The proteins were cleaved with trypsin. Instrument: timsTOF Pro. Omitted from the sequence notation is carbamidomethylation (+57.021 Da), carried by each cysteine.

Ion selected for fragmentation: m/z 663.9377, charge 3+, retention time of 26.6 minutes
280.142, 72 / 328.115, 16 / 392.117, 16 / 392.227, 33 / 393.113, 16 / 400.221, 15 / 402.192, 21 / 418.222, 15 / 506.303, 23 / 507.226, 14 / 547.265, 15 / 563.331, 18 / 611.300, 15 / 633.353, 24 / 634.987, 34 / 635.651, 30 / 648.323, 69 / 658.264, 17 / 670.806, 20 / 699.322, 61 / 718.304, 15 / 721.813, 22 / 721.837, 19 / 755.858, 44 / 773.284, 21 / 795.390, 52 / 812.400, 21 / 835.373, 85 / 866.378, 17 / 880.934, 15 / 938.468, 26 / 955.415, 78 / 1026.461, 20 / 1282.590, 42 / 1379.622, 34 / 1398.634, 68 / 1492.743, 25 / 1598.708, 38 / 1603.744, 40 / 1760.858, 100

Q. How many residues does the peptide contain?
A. Its length is 17 residues.

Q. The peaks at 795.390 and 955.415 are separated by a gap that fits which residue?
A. The gap comes to 160.025. The residue that fits is cysteine (C) with carbamidomethylation, residue mass 160.031.

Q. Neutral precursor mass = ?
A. Take the m/z, subtract 1.00728, multiply what remains by 3, and you get 1988.791 Da.

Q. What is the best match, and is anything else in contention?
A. CCAAEDKEACFTEEAAK
Confidence: 99%

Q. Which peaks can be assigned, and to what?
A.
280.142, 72 [unknown] / 328.115, 16 [unknown] / 392.117, 16 [unknown] / 392.227, 33 [unknown] / 393.113, 16 [unknown] / 400.221, 15 [y4-H2O] / 402.192, 21 [unknown] / 418.222, 15 [unknown] / 506.303, 23 [unknown] / 507.226, 14 [unknown] / 547.265, 15 [y5] / 563.331, 18 [unknown] / 611.300, 15 [unknown] / 633.353, 24 [unknown] / 634.987, 34 [unknown] / 635.651, 30 [unknown] / 648.323, 69 [y6] / 658.264, 17 [p-NH3(3+)] / 670.806, 20 [unknown] / 699.322, 61 [unknown] / 718.304, 15 [unknown] / 721.813, 22 [unknown] / 721.837, 19 [unknown] / 755.858, 44 [unknown] / 773.284, 21 [unknown] / 795.390, 52 [y7] / 812.400, 21 [unknown] / 835.373, 85 [y15(2+)] / 866.378, 17 [unknown] / 880.934, 15 [unknown] / 938.468, 26 [unknown] / 955.415, 78 [y8] / 1026.461, 20 [y9] / 1282.590, 42 [unknown] / 1379.622, 34 [unknown] / 1398.634, 68 [y12] / 1492.743, 25 [unknown] / 1598.708, 38 [y14] / 1603.744, 40 [unknown] / 1760.858, 100 [unknown]

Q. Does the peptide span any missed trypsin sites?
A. 1 found, after K7.